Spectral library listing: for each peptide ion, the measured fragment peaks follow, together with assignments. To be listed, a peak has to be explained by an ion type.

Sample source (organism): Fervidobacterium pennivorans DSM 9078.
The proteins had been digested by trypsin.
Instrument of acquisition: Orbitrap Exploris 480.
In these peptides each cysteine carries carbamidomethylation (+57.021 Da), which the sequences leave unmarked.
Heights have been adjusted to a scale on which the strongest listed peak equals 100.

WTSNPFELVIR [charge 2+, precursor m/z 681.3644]
120.081 38 imm(F)
159.091 91 imm(W)
175.119 35 y1
202.082 5 SN internal
215.140 5 EL-CO internal
217.134 25 PF-CO internal
243.136 4 EL internal
245.128 23 PF internal
260.138 15 a2
270.124 8 b2-H2O
288.134 18 b2
288.202 8 y2
357.156 7 b3-H2O
374.171 5 PFE internal
387.273 9 y3
437.263 15 y7(2+)
472.183 5 b4-NH3
500.356 17 y4
629.398 18 y5
776.467 16 y6
856.496 4 y7-NH3
873.517 100 y7
970.536 5 y8-NH3
987.553 21 y8
1074.591 81 y9
1175.641 31 y10
Posterior probability: 0.99

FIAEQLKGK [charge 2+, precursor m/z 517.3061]
120.081 79 imm(F)
129.102 20 y1-H2O
130.086 2 y1-NH3
147.112 4 y1
157.133 3 IA-CO internal
173.093 3 AE-CO internal
185.129 2 IA internal
186.124 2 y2-H2O
201.087 5 AE internal
204.134 8 y2
214.154 1 QL-CO internal
233.165 100 a2
242.151 2 QL internal
242.186 6 LK internal
258.110 1 EQ internal
261.160 19 b2
314.219 3 y3-H2O
329.146 23 AEQ internal
332.234 11 y3
342.708 1 y6-H2O(2+)
370.246 2 QLK internal
371.193 1 EQL internal
387.224 3 y7(2+)
442.230 9 IAEQ internal
443.770 3 y8(2+)
445.314 7 y4
556.348 4 y5-NH3
573.372 7 y5
684.408 2 y6-H2O
702.412 12 y6
755.445 3 y7-H2O
756.427 3 y7-NH3
773.451 77 y7
886.535 7 y8
Posterior probability: 0.99